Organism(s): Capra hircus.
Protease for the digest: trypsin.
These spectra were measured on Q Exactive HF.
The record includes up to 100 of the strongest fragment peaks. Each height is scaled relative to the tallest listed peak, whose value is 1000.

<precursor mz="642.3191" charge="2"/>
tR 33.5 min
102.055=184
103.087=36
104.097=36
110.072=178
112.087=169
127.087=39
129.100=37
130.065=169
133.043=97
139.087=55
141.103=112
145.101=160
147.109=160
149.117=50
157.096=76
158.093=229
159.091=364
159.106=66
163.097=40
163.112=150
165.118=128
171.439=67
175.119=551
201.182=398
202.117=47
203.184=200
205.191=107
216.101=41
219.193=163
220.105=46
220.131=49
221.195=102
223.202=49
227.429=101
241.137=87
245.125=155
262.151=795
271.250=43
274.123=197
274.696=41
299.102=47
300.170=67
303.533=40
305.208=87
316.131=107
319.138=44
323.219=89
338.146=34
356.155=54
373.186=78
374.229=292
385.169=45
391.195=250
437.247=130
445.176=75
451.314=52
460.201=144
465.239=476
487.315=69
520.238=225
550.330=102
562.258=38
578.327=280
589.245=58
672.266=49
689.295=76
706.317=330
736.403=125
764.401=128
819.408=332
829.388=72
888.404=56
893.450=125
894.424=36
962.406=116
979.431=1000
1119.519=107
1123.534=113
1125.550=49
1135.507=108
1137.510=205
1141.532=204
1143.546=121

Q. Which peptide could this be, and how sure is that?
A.
- [iTRAQ8plex]-C[Carbamidomethyl]LWEESR: secure

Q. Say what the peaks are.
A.
y2+	262.151
y1+	175.119
b1+	465.239
W immonium	159.091
y6+	819.408
y5+	706.317
b2+	578.327
y3+	391.195
y1-NH3+	158.093
y4+	520.238
E immonium	102.055
R-NH3 immonium	112.087
y2-NH3+	245.125
a1+	437.247
b3+	764.401
b4+	893.450
a3+	736.403
a2+	550.330
C(cam) immonium	133.043
y3-H2O+	373.186
y5-NH3+	689.295
internal-WEE	445.176

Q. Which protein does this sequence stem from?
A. Signal transducer and activator of transcription (A0A8C2P626), residues 108 to 114 (other genes whose proteins hold it: 1).

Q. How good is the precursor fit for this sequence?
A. Referenced to the computed m/z of 642.3214, the error is -3.6 ppm.

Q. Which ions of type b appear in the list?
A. b1, b2, b3 and b4.

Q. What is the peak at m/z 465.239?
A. m/z 465.239 is labelled b1+, which refers to the first residue (C), charge 1+.